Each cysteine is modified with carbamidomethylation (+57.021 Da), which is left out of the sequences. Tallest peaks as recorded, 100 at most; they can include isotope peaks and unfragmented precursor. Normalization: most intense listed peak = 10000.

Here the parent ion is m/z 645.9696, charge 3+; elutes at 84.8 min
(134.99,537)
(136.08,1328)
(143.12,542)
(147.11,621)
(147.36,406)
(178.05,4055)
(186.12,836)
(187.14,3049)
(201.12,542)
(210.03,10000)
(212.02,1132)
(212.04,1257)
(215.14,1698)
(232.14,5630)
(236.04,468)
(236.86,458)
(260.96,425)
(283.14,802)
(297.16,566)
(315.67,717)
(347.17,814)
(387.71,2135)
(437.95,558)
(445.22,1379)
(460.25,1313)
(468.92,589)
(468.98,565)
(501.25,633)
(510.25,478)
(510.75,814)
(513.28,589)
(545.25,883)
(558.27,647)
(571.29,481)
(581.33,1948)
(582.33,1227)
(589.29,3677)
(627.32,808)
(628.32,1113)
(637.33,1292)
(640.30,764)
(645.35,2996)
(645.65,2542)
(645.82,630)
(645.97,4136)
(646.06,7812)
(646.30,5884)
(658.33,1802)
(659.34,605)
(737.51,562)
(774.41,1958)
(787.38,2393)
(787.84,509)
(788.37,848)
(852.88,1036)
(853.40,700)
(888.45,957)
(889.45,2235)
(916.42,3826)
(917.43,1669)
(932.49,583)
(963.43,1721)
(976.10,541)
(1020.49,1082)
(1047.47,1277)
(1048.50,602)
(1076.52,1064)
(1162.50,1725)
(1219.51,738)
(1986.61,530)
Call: AMRDAIEEMN(deam)GKELDGR, very high, 99%
PTMs: deamidation on N10; Explained intensity: 45%; Cleavages seen: 11 of 16; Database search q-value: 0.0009; Measured neutral mass: 1934.887 Da; Order not fixed by the main ion series: A1-A5, G16-R17
Peak annotations: precursor^3+ isotope 646.30, y2 232.14, precursor^3+ 645.97, b8 916.42, y5 589.29, b7 787.38, y8 889.45, y7^2+ 387.71, y7 774.41, b6 658.33, b10 1162.50, b8 isotope 917.43, y8^2+ 445.22, y4 460.25, b9 1047.47, y9 1020.49, b15^2+ 852.88, b5 545.25, b7 isotope 788.37, internal GK 186.12, y9^2+ 510.75, y3 347.17, precursor-17^3+ 640.30, b11 1219.51, y5-18 571.29

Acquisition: Material from Arabidopsis thaliana was analysed. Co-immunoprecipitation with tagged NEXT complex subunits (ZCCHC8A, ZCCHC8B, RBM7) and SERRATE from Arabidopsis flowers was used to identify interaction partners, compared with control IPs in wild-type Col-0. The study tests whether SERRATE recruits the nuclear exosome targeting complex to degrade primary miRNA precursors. Enzymatic digestion was performed using trypsin. Measured on Q Exactive.